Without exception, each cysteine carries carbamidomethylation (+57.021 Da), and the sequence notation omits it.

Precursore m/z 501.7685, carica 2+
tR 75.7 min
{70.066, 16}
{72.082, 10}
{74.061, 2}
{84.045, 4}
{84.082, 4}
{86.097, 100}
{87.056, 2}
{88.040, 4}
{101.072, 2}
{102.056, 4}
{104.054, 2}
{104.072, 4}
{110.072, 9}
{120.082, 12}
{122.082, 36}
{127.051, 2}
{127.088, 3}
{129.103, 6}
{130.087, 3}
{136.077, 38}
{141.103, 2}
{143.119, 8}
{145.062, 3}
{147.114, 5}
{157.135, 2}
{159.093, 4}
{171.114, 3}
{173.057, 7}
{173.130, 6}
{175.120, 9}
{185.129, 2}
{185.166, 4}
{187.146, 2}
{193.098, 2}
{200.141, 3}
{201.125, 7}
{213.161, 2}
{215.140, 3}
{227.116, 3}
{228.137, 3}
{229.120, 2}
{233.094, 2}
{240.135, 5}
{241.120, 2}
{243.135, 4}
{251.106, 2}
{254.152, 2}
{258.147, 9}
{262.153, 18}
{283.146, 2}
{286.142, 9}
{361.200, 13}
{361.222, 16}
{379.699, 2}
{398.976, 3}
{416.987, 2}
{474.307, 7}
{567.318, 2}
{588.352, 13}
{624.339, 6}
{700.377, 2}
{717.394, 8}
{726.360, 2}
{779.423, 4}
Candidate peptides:
1. DGLENLVSR: 99%
Calculated monoisotopic mass: 1001.5142 Da | Error: +8.2 ppm | Intensity explained: 53% | Backbone bonds with an ion: 7 of 8 | Source protein: Putative chitinase (A0A4D5RBB9) | Location: 267-275
Fragment matches:
{70.066, 16} = ?
{72.082, 10} = imm V
{74.061, 2} = ?
{84.045, 4} = imm E-H2O
{84.082, 4} = ?
{86.097, 100} = imm L/I
{87.056, 2} = imm N
{88.040, 4} = a1
{101.072, 2} = ?
{102.056, 4} = imm E
{104.054, 2} = ?
{104.072, 4} = ?
{110.072, 9} = ?
{120.082, 12} = ?
{122.082, 36} = ?
{127.051, 2} = ?
{127.088, 3} = ?
{129.103, 6} = ?
{130.087, 3} = ?
{136.077, 38} = ?
{141.103, 2} = ?
{143.119, 8} = internal-GL-CO
{145.062, 3} = a2
{147.114, 5} = ?
{157.135, 2} = ?
{159.093, 4} = ?
{171.114, 3} = internal-GL
{173.057, 7} = b2
{173.130, 6} = ?
{175.120, 9} = y1
{185.129, 2} = ?
{185.166, 4} = internal-LV-CO
{187.146, 2} = ?
{193.098, 2} = ?
{200.141, 3} = internal-NL-CO
{201.125, 7} = ?
{213.161, 2} = internal-LV
{215.140, 3} = internal-LE-CO
{227.116, 3} = ?
{228.137, 3} = internal-NL
{229.120, 2} = ?
{233.094, 2} = ?
{240.135, 5} = ?
{241.120, 2} = ?
{243.135, 4} = internal-LE
{251.106, 2} = ?
{254.152, 2} = ?
{258.147, 9} = a3
{262.153, 18} = y2
{283.146, 2} = ?
{286.142, 9} = b3
{361.200, 13} = ?
{361.222, 16} = y3
{379.699, 2} = ?
{398.976, 3} = ?
{416.987, 2} = ?
{474.307, 7} = y4
{567.318, 2} = ?
{588.352, 13} = y5
{624.339, 6} = ?
{700.377, 2} = ?
{717.394, 8} = y6
{726.360, 2} = ?
{779.423, 4} = ?

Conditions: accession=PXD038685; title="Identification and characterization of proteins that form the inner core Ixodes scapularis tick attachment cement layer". Organisms in this study: Ixodes scapularis and Oryctolagus cuniculus. Conditions of this sample: extract: urea protein extract, trypsin digest. Proteolytic enzyme: trypsin. Instrument | Q Exactive HF.